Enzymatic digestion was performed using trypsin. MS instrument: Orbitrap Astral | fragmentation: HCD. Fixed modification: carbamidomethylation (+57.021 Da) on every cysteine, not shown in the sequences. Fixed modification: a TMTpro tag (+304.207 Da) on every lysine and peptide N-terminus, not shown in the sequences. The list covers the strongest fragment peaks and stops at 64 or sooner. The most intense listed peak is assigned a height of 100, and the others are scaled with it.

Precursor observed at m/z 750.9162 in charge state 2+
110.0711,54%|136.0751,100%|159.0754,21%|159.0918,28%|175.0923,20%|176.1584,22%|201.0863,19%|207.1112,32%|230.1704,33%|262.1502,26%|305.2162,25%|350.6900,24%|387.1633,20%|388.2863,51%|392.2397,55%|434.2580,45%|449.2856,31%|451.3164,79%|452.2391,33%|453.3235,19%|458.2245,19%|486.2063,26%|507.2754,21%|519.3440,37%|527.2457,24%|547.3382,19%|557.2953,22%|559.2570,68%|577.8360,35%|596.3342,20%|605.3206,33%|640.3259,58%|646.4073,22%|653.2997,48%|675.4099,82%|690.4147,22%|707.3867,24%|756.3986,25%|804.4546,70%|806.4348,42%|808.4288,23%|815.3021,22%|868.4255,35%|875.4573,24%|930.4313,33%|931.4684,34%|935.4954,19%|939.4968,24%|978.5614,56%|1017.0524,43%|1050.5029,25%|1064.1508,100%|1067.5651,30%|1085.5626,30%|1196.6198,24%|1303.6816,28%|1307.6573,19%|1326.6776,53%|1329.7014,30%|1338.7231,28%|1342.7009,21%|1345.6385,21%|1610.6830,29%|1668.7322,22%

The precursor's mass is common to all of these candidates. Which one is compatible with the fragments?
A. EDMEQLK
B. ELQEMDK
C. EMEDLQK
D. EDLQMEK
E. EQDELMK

B, sequence ELQEMDK. Matched b and y ions by option: 4 for A, 8 for B, 4 for C, 4 for D and 5 for E.

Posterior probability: 99%
Ions assigned:
y1 451.32
y6 1067.57
b1 434.26
b2 547.34
b3 675.41
b4 804.45
b5 935.50
b6 1050.50
y4-18 808.43
a2 519.34
whole tag 305.22